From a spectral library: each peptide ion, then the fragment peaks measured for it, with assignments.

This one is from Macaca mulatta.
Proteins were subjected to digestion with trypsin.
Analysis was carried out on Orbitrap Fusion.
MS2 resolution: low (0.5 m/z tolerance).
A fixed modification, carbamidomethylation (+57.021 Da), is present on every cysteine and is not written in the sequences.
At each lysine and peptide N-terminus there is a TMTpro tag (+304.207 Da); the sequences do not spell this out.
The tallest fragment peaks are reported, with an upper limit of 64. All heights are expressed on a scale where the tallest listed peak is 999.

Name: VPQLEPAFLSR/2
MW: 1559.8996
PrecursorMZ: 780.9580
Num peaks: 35
305.2 25
376.3 90 a1
403.2 21
404.3 346 b1
404.7 13
405.2 23
629.4 15 b3
690.3 156 y6
691.3 25 y6 13C
742.3 16
767.4 82
768.3 13
771.9 14
772.5 34
819.4 24 y7
871.4 113 b5
872.4 19 b5 13C
932.5 27 y8
1039.6 12 b7
1140.6 10 y10-NH3
1157.6 999 y10
1158.6 322 y10 13C
1159.7 34
1256.5 10
1331.6 12
1398.7 26
1399.7 44
1400.7 74
1401.8 41
1402.7 17
1403.7 23
1404.7 34
1405.7 85
1406.7 45
1407.6 12
Confidence: almost certain

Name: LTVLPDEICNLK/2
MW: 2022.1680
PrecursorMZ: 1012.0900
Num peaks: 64
418.3 164 b1
451.3 130 y1
452.3 64
501.3 53 b2-H2O
519.3 119 b2
564.4 78 y2
590.4 54 a3
600.4 115 b3-H2O
618.4 465 b3
619.4 103 b3 13C
678.5 54 y3
731.5 895 b4
732.5 428 b4 13C
838.5 173 y4
839.5 58 y4 13C
844.1 134
844.4 64
943.5 194 b6
944.7 72 b6 13C
967.1 113
982.2 62
992.2 66
997.8 61
1003.5 60
1004.6 59
1052.6 57
1058.0 75
1066.9 76
1069.1 80
1073.5 77
1073.9 57
1077.9 56
1080.6 288 y6
1081.6 155 y6 13C
1107.0 71
1107.5 90
1122.7 61
1125.4 66
1164.7 56
1186.6 94
1195.6 89 y7
1202.3 75
1275.6 74 y8-NH3
1292.7 999 y8
1293.7 715 y8 13C
1294.7 175
1405.8 313 y9
1406.8 237 y9 13C
1504.8 125 y10
1505.9 56 y10 13C
1572.9 165 b11
1573.8 101 b11 13C
1605.9 159 y11
1606.9 217
1607.9 53
1862.2 89
1863.0 122
1863.3 77
1864.1 142
1865.1 83
1867.0 125
1868.0 192
1869.1 187
1870.0 106
Confidence: almost certain

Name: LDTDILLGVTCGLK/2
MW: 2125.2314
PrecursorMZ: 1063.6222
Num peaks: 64
451.2 195 y1
749.3 514 b4
750.4 178 b4 13C
862.5 378 b5
882.4 392 y5
883.2 221 y5 13C
945.7 288
975.6 397 b6
983.7 198
999.5 296
1009.2 270
1010.6 234
1015.5 199
1019.3 270
1020.2 240
1024.0 176
1025.6 178
1026.6 593
1027.4 391
1028.5 224
1028.9 323
1029.4 221
1029.9 206
1032.6 206
1033.0 471
1036.9 214
1038.5 999 y7
1039.4 281 y7 13C
1041.3 205
1042.0 591
1043.2 405
1045.1 183
1088.7 545 b7
1089.6 217 b7 13C
1094.6 221
1095.5 679
1096.1 363
1098.8 193
1140.9 211
1145.7 177 b8
1147.6 307
1151.6 389 y8
1152.7 550
1173.3 195
1175.9 209
1176.6 512
1177.6 197
1181.0 210
1194.7 276
1202.4 276
1213.4 194
1234.4 325
1235.0 176
1244.7 364 b9
1245.7 187 b9 13C
1248.2 340
1249.7 228
1250.1 210
1264.7 306 y9
1342.3 241
1366.3 243
1377.9 224 y10
1378.7 181 y10 13C
1675.8 222 b13
Confidence: almost certain

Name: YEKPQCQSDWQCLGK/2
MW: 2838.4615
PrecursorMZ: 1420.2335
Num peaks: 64
508.4 78 y2
597.3 143 b2
621.5 108 y3
781.5 219 y4
873.0 77 b9++
873.4 52
892.5 189 y5-NH3
909.5 89 y5
947.4 73
1001.5 131 a3
1002.6 77
1028.6 97
1029.6 999 b3
1030.3 45
1030.7 366
1031.8 89
1094.8 62
1095.6 658 y6
1096.6 504 y6 13C
1097.7 58
1098.2 63
1123.0 46
1186.6 120
1187.2 105
1211.6 56
1212.1 47
1254.7 69 b5
1255.7 60 b5 13C
1256.0 51
1268.6 147
1297.5 101
1297.8 111 y8
1298.8 64 y8 13C
1299.8 53
1304.7 60
1305.6 49
1375.2 141
1375.8 59
1389.1 45
1397.9 84 b6-NH3
1402.3 51
1402.7 77
1542.7 130 b7
1543.9 89 b7 13C
1544.8 59
1568.7 57 y10-NH3
1585.8 130 y10
1586.7 107 y10 13C
1629.8 78 b8
1728.8 45
1743.7 45
1744.8 871 b9
1745.8 793 b9 13C
1746.8 127
1776.8 57
1793.9 158 y12-NH3
1810.6 64
1810.9 871 y12
1811.8 977 y12 13C
1812.8 368
1813.8 94
1931.0 174 b10
1931.3 51
1932.1 171
Confidence: almost certain

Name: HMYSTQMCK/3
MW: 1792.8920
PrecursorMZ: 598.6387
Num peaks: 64
451.3 351 y1
517.7 323
518.3 160
526.3 212
526.8 856 b6++
527.3 775
527.7 139
560.9 168
562.5 145
565.1 184
568.6 149
573.4 182 b2
578.1 378
580.3 235
580.9 274
581.4 146
582.9 241
583.2 147
585.8 168
586.2 184
586.9 334
587.4 153
588.4 149
589.3 244
589.8 265
592.2 310 b7++
592.6 203
593.1 220
611.3 965 y2
612.4 163 y2 13C
621.8 149
622.9 139
627.6 192
633.8 206
634.3 149
653.2 816
654.1 142
661.0 165
661.8 246
671.5 178
672.2 434 b8++
672.9 456
675.6 164
678.5 141
680.2 421
683.3 204
686.2 705
687.0 999
687.4 270
687.9 250
692.9 195
708.5 175
709.6 140
710.6 176
742.4 593 y3
743.3 182 y3 13C
744.5 181
745.1 175
745.5 173
745.8 189
746.2 216
817.3 150
819.6 234
820.4 147
Confidence: highly likely